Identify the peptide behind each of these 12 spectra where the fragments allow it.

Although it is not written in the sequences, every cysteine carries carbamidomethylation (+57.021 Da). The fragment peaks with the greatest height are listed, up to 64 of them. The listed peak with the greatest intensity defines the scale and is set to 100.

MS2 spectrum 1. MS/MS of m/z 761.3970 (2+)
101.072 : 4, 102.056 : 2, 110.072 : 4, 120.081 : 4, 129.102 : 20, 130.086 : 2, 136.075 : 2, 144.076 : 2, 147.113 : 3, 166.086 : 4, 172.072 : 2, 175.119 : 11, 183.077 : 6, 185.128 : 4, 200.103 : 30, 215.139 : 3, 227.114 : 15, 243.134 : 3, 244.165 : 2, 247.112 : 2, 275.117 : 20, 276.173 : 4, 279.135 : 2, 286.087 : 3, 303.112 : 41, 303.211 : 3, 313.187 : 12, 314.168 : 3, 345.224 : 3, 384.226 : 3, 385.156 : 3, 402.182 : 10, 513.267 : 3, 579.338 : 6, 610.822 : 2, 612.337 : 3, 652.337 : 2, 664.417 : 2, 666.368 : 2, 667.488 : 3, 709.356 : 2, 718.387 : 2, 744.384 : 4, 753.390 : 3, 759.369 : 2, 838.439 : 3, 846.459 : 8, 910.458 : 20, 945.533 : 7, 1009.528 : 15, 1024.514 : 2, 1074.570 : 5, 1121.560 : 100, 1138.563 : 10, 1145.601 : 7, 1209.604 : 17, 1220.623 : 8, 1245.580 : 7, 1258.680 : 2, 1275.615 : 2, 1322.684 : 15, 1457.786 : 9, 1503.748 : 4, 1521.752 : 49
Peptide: AQLAEVM[Oxidation]PSPHGIR
Probability correct: 99%
Precursor neutral mass: 1520.779 Da
Peak identities: 175.119 (y(1)); 345.224 (y(3)); 579.338 (y(5)); 666.368 (y(6)); 910.458 (y(8)); 1009.528 (y(9)); 1138.563 (y(10)); 1209.604 (y(11)); 1322.684 (y(12)); 200.103 (b(2)); 313.187 (b(3)); 384.226 (b(4)); 513.267 (b(5)); 612.337 (b(6)); 759.369 (b(7)); 846.459 (y(8)-CH4SO); 945.533 (y(9)-CH4SO); 1074.570 (y(10)-CH4SO); 1145.601 (y(11)-CH4SO); 183.077 (b(2)-NH3); 185.128 (internal-LA); 247.112 (internal-VM[Oxidation]); 101.072 (Q immonium); 102.056 (E immonium); 110.072 (H immonium)

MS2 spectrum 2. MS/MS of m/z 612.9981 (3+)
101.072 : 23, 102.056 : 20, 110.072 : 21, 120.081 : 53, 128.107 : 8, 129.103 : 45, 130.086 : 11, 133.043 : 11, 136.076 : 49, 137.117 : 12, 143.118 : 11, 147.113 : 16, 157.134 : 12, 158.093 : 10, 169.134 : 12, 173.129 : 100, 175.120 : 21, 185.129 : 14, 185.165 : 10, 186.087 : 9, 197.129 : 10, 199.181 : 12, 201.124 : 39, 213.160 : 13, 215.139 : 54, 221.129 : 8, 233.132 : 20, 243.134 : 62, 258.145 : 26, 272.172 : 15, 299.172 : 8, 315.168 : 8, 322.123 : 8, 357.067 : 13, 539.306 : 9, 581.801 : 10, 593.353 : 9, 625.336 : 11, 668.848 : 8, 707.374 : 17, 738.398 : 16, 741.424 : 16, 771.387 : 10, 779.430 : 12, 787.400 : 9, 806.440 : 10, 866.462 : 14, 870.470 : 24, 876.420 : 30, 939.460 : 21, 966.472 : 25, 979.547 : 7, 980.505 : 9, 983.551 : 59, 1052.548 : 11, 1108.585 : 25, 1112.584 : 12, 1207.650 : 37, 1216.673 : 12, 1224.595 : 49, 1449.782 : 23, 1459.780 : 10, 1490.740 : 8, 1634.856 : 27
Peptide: not identified
Precursor neutral mass: 1835.972 Da

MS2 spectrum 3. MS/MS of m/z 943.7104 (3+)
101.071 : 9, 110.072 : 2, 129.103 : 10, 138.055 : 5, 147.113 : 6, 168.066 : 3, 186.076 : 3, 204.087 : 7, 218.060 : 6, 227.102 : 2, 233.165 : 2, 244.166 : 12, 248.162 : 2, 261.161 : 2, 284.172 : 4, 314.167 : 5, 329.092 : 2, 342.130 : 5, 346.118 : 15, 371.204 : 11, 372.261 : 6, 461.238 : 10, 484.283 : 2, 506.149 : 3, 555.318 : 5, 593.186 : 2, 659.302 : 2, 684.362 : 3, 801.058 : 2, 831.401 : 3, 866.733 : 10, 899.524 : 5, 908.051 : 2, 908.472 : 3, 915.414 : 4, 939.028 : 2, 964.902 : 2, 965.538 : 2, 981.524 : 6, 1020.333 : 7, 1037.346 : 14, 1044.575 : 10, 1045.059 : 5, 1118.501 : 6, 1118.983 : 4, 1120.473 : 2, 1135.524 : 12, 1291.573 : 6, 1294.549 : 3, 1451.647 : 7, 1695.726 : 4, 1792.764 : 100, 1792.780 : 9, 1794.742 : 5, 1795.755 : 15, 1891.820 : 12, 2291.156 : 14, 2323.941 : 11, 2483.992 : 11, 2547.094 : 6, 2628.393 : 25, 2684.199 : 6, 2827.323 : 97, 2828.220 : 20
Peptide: CGQCSGCQVPEDCGVCTNCLDKPK
Probability correct: 99%
Precursor neutral mass: 2828.109 Da
Peak identities: 147.113 (y(1)); 244.166 (y(2)); 372.261 (y(3)); 1135.524 (y(9)); 1451.647 (y(12)); 1695.726 (y(14)); 1792.764 (y(15)); 1891.820 (y(16)); 1118.983 (y(19)++); 2483.992 (y(21)); 218.060 (b(2)); 346.118 (b(3)); 506.149 (b(4)); 593.186 (b(5)); 129.103 (y(1)-H2O); 1118.501 (y(9)-NH3); 329.092 (b(3)-NH3); 1020.333 (b(9)-NH3); 227.102 (internal-PE); 342.130 (internal-PED); 101.071 (Q immonium)

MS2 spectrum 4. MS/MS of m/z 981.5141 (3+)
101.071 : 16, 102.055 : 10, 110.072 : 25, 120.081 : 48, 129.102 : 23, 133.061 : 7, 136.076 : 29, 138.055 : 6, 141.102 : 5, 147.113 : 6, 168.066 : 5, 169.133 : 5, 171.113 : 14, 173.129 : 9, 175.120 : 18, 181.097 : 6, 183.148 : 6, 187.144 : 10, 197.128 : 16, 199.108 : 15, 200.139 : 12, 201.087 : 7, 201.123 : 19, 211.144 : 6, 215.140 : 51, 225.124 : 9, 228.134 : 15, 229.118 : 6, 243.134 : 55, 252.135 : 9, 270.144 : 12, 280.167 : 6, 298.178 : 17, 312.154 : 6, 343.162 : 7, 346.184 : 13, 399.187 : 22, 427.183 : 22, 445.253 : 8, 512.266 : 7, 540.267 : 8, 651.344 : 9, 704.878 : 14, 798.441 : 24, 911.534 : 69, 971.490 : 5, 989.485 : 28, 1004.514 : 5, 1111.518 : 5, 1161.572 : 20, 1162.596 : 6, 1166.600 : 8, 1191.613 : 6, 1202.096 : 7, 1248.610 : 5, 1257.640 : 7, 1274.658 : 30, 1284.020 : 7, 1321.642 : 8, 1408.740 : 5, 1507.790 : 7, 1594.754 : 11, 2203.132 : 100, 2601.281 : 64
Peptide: ELVPTAEPVTIVVGAFAHGSVNVDYTEK
Probability correct: 90%
Precursor neutral mass: 2941.520 Da
Peak identities: 147.113 (y(1)); 540.267 (y(4)); 1111.518 (y(10)); 1248.610 (y(11)); 1594.754 (y(15)); 2203.132 (y(21)); 1166.600 (y(22)++); 1202.096 (y(23)++); 2601.281 (y(25)); 243.134 (b(2)); 129.102 (y(1)-H2O); 225.124 (b(2)-H2O); 1274.658 (b(25)-H2O++); 102.055 (a(1)); 215.140 (a(2)); 169.133 (internal-VP-CO); 171.113 (internal-PT-CO); 173.129 (internal-VT-CO); 181.097 (internal-PT-H2O); 197.128 (internal-VP); 199.108 (internal-PT); 201.087 (internal-AE); 201.123 (internal-VT); 228.134 (internal-VGA); 252.135 (internal-PTA-H2O); 270.144 (internal-PTA); 280.167 (internal-VPT-H2O); 298.178 (internal-VPT); 399.187 (internal-PTAE); 110.072 (H immonium); 120.081 (F immonium); 136.076 (Y immonium)

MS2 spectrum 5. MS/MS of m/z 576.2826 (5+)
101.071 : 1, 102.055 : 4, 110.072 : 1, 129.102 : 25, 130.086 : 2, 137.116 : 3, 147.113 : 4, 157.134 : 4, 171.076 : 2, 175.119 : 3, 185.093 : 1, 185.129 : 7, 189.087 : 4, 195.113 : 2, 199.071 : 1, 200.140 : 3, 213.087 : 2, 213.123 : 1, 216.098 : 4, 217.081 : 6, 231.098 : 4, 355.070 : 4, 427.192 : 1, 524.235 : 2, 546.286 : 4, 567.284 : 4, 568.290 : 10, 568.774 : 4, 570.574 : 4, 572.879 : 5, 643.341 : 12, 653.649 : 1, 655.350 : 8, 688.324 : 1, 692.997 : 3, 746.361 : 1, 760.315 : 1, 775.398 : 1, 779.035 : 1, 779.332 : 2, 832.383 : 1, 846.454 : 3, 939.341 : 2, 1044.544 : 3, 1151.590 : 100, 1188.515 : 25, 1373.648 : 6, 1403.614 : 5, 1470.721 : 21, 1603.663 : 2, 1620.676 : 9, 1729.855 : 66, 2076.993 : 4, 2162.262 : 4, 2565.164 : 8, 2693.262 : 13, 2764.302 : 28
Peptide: IAKTEEETEDKEEEEKSTKPPAGSSK
Probability correct: 90%
Precursor neutral mass: 2876.377 Da
Peak identities: 147.113 (y(1)); 546.286 (y(6)); 643.341 (y(7)); 2076.993 (y(19)); 692.997 (y(19)+++); 779.035 (y(21)+++); 2565.164 (y(23)); 2693.262 (y(24)); 2764.302 (y(25)); 185.129 (b(2)); 129.102 (y(1)-H2O); 130.086 (y(1)-NH3); 1373.648 (y(25)-H2O++); 157.134 (a(2)); 572.879 (prec-NH3^5); 216.098 (internal-AGS); 102.055 (E immonium)

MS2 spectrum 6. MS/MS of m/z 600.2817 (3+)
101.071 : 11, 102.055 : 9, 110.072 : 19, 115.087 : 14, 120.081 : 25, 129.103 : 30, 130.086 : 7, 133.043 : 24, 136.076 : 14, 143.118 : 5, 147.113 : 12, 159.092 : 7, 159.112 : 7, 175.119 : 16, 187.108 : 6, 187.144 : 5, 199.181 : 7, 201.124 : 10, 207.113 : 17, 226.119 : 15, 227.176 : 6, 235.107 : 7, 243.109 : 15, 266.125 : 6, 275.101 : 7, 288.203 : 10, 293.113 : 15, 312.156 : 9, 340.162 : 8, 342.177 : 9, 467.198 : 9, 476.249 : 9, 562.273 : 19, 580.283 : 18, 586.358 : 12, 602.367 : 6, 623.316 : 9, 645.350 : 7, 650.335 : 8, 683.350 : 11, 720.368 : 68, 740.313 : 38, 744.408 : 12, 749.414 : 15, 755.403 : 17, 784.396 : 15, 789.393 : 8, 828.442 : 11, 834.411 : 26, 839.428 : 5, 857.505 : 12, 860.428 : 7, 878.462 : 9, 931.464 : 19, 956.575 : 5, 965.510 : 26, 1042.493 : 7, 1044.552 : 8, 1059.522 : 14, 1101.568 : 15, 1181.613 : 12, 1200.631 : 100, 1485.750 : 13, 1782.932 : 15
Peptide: HQNSICPQNPFEATR
Probability correct: 99%
Precursor neutral mass: 1797.823 Da
Peak identities: 175.119 (y(1)); 476.249 (y(4)); 623.316 (y(5)); 312.156 (y(5)++); 720.368 (y(6)); 834.411 (y(7)); 1059.522 (y(9)); 266.125 (b(2)); 467.198 (b(4)); 580.283 (b(5)); 740.313 (b(6)); 1042.493 (y(9)-NH3); 562.273 (b(5)-H2O); 340.162 (internal-PQN); 101.071 (Q immonium); 102.055 (E immonium); 110.072 (H immonium); 120.081 (F immonium); 133.043 (C(cam) immonium)

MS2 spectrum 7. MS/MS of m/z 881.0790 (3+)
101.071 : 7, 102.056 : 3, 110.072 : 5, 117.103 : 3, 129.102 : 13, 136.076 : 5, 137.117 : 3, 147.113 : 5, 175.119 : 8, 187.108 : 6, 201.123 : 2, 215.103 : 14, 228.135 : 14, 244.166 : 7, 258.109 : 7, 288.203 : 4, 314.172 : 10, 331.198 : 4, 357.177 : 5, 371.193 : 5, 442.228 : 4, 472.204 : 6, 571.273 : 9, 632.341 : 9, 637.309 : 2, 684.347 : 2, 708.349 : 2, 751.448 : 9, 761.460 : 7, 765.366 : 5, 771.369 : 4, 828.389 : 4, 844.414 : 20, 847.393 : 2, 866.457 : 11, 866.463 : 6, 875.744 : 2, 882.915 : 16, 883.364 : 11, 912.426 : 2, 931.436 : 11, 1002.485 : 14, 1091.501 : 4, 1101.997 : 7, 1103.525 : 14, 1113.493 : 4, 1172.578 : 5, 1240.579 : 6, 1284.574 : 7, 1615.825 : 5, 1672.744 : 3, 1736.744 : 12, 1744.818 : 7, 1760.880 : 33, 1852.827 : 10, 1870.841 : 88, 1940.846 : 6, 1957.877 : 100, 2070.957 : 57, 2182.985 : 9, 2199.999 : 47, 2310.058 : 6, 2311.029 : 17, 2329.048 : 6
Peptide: VDVQELSPTSESEHTASPDSQELR
Probability correct: 99%
Precursor neutral mass: 2640.215 Da
Peak identities: 175.119 (y(1)); 288.203 (y(2)); 632.341 (y(5)); 844.414 (y(7)); 931.436 (y(8)); 1002.485 (y(9)); 1103.525 (y(10)); 1240.579 (y(11)); 1672.744 (y(15)); 1870.841 (y(17)); 1957.877 (y(18)); 2070.957 (y(19)); 2199.999 (y(20)); 215.103 (b(2)); 314.172 (b(3)); 442.228 (b(4)); 571.273 (b(5)); 1852.827 (y(17)-H2O); 1940.846 (y(18)-NH3); 2182.985 (y(20)-NH3); 1091.501 (y(20)-H2O++); 2310.058 (y(21)-H2O); 2311.029 (y(21)-NH3); 187.108 (a(2)); 201.123 (internal-LS); 228.135 (internal-VQ); 258.109 (internal-QE); 357.177 (internal-VQE); 371.193 (internal-QEL); 472.204 (internal-DVQE); 101.071 (Q immonium); 102.056 (E immonium); 110.072 (H immonium)

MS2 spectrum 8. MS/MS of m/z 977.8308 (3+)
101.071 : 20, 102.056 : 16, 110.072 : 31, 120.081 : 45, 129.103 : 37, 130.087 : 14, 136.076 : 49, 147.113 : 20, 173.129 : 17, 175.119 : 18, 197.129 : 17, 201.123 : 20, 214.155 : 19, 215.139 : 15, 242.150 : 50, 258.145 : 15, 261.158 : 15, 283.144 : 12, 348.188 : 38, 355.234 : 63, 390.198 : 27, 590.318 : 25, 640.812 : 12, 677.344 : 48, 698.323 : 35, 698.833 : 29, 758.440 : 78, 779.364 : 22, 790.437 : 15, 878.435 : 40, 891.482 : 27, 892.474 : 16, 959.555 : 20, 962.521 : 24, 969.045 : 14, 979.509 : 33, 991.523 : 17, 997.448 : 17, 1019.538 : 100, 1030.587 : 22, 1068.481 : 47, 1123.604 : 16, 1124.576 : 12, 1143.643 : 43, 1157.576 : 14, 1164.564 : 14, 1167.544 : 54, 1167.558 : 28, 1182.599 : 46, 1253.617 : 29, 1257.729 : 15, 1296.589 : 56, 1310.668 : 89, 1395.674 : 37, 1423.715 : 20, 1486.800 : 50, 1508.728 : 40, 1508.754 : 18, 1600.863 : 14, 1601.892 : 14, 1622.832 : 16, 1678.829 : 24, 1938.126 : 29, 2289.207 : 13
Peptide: LDPSVCESSHLAVLLGAYGATLSTVDQK
Probability correct: 99%
Precursor neutral mass: 2930.471 Da
Peak identities: 147.113 (y(1)); 390.198 (y(3)); 590.318 (y(5)); 677.344 (y(6)); 790.437 (y(7)); 891.482 (y(8)); 962.521 (y(9)); 1019.538 (y(10)); 1182.599 (y(11)); 1253.617 (y(12)); 1310.668 (y(13)); 1423.715 (y(14)); 1296.589 (b(12)); 1395.674 (b(13)); 698.323 (b(13)++); 1508.754 (b(14)); 1678.829 (b(16)); 129.103 (y(1)-H2O); 130.087 (y(1)-NH3); 258.145 (y(2)-NH3); 201.123 (a(2)); 197.129 (internal-TL-H2O); 215.139 (internal-TL); 242.150 (internal-LGA); 355.234 (internal-LLGA); 101.071 (Q immonium); 102.056 (E immonium); 110.072 (H immonium); 136.076 (Y immonium)

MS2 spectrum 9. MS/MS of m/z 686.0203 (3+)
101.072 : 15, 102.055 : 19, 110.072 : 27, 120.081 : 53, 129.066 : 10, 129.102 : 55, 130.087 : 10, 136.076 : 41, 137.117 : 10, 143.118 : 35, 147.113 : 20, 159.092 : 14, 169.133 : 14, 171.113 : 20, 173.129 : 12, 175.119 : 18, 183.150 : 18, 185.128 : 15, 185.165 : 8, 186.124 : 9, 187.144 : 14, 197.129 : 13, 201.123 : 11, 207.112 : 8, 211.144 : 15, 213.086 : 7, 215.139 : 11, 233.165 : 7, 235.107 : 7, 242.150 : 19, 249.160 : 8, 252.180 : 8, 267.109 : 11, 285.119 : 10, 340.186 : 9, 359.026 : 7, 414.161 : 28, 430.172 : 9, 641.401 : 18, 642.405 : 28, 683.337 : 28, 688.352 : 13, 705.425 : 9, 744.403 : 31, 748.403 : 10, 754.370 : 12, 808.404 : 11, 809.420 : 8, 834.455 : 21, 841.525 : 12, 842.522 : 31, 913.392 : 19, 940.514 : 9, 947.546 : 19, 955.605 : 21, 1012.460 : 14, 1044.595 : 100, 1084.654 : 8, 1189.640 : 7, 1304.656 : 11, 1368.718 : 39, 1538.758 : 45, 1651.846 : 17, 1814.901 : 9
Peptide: EEAPKEDNVPLETVASSLK
Probability correct: 90%
Precursor neutral mass: 2055.039 Da
Peak identities: 147.113 (y(1)); 834.455 (y(8)); 947.546 (y(9)); 1044.595 (y(10)); 913.392 (b(8)); 1012.460 (b(9)); 129.102 (y(1)-H2O); 130.087 (y(1)-NH3); 102.055 (a(1))

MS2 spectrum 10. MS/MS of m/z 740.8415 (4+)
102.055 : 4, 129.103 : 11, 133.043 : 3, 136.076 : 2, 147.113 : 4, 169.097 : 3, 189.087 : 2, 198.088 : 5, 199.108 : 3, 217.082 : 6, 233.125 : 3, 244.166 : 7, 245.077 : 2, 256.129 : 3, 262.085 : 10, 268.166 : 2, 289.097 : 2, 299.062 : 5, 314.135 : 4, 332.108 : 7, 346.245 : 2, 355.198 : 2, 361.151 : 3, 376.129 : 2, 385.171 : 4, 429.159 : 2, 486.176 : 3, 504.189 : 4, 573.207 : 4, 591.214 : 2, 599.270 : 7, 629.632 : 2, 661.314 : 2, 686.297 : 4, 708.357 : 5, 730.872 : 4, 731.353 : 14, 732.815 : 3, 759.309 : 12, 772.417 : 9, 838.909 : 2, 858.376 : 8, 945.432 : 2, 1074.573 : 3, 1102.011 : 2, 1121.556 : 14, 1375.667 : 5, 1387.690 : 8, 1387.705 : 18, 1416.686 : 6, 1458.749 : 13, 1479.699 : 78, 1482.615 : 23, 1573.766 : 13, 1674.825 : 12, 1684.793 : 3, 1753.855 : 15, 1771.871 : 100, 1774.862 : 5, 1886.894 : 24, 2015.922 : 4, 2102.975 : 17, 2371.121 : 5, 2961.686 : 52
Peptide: GSACGASPAVSEDPTDAPTDSSKPAEEAKK
Probability correct: 99%
Precursor neutral mass: 2959.337 Da
Peak identities: 147.113 (y(1)); 346.245 (y(3)); 772.417 (y(7)); 1074.573 (y(10)); 1387.705 (y(13)); 1458.749 (y(14)); 1573.766 (y(15)); 1674.825 (y(16)); 1771.871 (y(17)); 1886.894 (y(18)); 629.632 (y(18)+++); 2015.922 (y(19)); 2102.975 (y(20)); 376.129 (b(4)); 504.189 (b(6)); 591.214 (b(7)); 759.309 (b(9)); 858.376 (b(10)); 129.103 (y(1)-H2O); 1753.855 (y(17)-H2O); 198.088 (b(3)-H2O); 486.176 (b(6)-H2O); 573.207 (b(7)-H2O); 169.097 (internal-PA); 189.087 (internal-SE-CO); 199.108 (internal-PT); 217.082 (internal-SE); 245.077 (internal-ED); 256.129 (internal-ASP); 268.166 (internal-PAV); 289.097 (internal-ACG); 314.135 (internal-DPT); 332.108 (internal-SED); 355.198 (internal-SPAV); 385.171 (internal-PTDA); 429.159 (internal-SEDP); 599.270 (internal-PAVSED); 102.055 (E immonium); 133.043 (C(cam) immonium)

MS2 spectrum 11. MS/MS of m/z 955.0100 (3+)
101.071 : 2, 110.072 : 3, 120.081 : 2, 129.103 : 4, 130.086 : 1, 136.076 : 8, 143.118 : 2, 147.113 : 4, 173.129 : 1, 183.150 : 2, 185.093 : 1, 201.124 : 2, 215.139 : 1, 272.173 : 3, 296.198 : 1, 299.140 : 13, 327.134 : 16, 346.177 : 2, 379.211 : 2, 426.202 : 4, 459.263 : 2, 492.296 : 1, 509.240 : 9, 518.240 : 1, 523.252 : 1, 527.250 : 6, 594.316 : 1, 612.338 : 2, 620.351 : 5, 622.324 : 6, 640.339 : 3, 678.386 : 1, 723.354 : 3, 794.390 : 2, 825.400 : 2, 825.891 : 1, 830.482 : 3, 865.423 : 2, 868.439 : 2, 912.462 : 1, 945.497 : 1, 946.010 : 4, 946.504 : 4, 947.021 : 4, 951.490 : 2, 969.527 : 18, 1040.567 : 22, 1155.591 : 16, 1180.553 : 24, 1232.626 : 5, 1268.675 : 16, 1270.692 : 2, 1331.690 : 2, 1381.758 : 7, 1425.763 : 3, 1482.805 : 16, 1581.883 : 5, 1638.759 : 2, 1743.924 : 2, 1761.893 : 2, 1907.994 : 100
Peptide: none found
Precursor neutral mass: 2862.008 Da

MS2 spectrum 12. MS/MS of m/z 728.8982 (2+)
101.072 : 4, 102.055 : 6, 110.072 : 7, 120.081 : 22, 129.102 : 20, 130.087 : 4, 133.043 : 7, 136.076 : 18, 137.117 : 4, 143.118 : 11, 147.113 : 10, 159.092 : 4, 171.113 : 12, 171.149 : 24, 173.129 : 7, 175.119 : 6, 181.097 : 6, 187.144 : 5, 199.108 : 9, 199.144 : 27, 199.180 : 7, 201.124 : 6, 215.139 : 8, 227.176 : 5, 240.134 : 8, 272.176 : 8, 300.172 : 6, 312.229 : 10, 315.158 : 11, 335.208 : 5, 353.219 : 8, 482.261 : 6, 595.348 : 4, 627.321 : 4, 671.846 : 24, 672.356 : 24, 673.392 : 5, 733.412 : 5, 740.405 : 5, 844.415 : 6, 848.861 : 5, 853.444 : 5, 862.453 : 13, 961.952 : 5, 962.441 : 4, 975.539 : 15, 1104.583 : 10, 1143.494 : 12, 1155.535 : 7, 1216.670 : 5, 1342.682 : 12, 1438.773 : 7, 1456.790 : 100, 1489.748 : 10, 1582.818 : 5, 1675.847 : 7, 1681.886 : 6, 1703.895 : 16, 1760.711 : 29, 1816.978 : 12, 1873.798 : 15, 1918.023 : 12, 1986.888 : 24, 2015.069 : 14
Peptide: [Gln->pyro-Glu]-QKLELEESLSGIK
Probability correct: 90%
Precursor neutral mass: 1455.782 Da
Peak identities: 147.113 (y(1)); 733.412 (y(7)); 862.453 (y(8)); 975.539 (y(9)); 1104.583 (y(10)); 673.392 (y(12)++); 240.134 (b(2)); 353.219 (b(3)); 482.261 (b(4)); 595.348 (b(5)); 853.444 (b(7)); 129.102 (y(1)-H2O); 130.087 (y(1)-NH3); 335.208 (b(3)-H2O); 1456.790 (prec); 101.072 (Q immonium); 102.055 (E immonium)

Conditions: Taxon: Gallus gallus. Proteins were subjected to digestion with trypsin. Instrument for these spectra: LTQ Orbitrap Velos.